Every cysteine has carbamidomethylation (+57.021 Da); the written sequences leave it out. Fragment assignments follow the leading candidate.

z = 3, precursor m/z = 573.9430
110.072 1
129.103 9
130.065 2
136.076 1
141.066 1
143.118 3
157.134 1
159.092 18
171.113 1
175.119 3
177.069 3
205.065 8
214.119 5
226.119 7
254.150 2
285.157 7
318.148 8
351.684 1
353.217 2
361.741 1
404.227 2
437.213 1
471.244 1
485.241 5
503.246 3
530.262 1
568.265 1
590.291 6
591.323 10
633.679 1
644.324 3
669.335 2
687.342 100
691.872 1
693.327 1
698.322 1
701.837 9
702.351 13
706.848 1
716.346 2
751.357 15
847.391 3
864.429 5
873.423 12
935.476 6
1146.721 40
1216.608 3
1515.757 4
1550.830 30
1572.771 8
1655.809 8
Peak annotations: b2-CH4SO 141.07, int(GL-CO) 143.12, Imm-W 159.09, int(GL) 171.11, y1 175.12, a2 177.07, b2 205.07, b3-CH4SO 254.15, b3 318.15, y3 404.23, y7^2+ 437.21, prec-NH3^3+ 568.27, y5 590.29, y11^2+ 644.32, y6-H2O 669.34, y6 687.34, y12-NH3^2+ 693.33, y12^2+ 701.84, b8 847.39, y7 873.42, y10 1216.61, y13 1515.76, y14 1572.77
Candidate: M(+15.99)GLDATNKWPGETQR
Certainty: confident
Precursor mass error: +1.5 ppm
From protein: 3-octaprenyl-4-hydroxybenzoate carboxy-lyase (ubiD, P58194)
Residues: 451-465

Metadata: The sample comes from Escherichia coli. The study asks which proteins localize E. coli mRNAs to the cell poles. Polar transcripts tagged with MS2 binding sites, or an untagged binding-site control, were expressed in a minicell-producing strain. Proteins bound to MS2-GFP were pulled down from purified minicells with anti-GFP and identified by LC-MS/MS. Experimental condition: strain: chi1488 (minicell-producing); material: minicells (cell poles); extract: anti-GFP pull-down of MS2-GFP-bound RNA, on-bead tryptic digest. The proteins had been digested by trypsin. MS/MS acquired on Q Exactive Plus. Fragment m/z values are singly charged equivalents where a charge could be assigned, and as recorded otherwise.